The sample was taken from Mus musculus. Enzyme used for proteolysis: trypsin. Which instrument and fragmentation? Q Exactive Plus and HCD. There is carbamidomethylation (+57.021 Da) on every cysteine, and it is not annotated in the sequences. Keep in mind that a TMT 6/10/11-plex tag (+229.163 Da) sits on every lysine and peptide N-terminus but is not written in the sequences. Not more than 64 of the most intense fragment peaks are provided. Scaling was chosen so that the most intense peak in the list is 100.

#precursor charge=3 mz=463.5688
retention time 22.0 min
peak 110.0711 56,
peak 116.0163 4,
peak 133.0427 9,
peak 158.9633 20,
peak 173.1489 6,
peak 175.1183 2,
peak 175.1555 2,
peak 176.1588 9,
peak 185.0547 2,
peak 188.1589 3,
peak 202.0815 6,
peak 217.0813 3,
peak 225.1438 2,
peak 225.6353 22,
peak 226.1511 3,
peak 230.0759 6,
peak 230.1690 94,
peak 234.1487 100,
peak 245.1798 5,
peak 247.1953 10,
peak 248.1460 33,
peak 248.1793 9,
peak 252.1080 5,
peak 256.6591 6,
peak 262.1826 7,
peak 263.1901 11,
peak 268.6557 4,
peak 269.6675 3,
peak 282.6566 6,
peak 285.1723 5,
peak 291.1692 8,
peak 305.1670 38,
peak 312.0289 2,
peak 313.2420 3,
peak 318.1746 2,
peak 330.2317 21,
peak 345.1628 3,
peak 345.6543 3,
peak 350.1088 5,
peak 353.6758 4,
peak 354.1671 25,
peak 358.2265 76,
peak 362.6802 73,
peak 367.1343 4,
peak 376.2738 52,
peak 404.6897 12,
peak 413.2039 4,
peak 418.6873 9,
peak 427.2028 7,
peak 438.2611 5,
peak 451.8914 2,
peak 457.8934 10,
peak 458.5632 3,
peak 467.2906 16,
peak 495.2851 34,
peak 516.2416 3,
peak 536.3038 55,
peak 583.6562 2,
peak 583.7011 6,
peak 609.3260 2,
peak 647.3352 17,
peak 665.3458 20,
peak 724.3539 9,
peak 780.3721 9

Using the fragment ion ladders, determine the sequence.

For the precursor at m/z 463.5688 in charge state 3+, the neutral mass is 1387.685 Da.

Series: y; read from: C-terminus; start: water plus a proton (19.018):
y1 376.2738: +357.2560 = K(+229.16)
y2 536.3038: +160.0300 = C(+57.02)
y3 665.3458: +129.0420 = E
y4 780.3721: +115.0263 = D
Delta mass, final y ion to intact peptide (MH+): 608.32 = a stretch that the mass alone does not identify

Reading the b ions from the N-terminus, with a proton (1.007) as the start:
b1 358.2265: +357.2192 = Q with the terminal +229.16
b2 495.2851: +137.0586 = H
b3 609.3260: +114.0409 = N
b4 724.3539: +115.0279 = D
From the final b ion to the whole peptide (MH+ minus water): 646.33 = a stretch that the mass alone does not identify

The matching peptide is QHNDECK; 1387.692 Da is its calculated mass.

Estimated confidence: near certain, 99%
Assignments: y1 = 376.2738; y2 = 536.3038; y2²⁺ = 268.6557; y3 = 665.3458; y4 = 780.3721; y6²⁺ = 516.2416; b1 = 358.2265; b2 = 495.2851; b2²⁺ = 248.1460; b3 = 609.3260; b3²⁺ = 305.1670; b4 = 724.3539; b4²⁺ = 362.6802; b5²⁺ = 427.2028; y3-H2O = 647.3352; b4-H2O²⁺ = 353.6758; b4-NH3²⁺ = 354.1671; b5-NH3²⁺ = 418.6873; a1 = 330.2317; a2 = 467.2906; parent-NH3³⁺ = 457.8934; internal-ND-CO = 202.0815; internal-ND = 230.0759; internal-HN = 252.1080; internal-HND = 367.1343; H immonium = 110.0711; C(cam) immonium = 133.0427; tag ion = 230.1690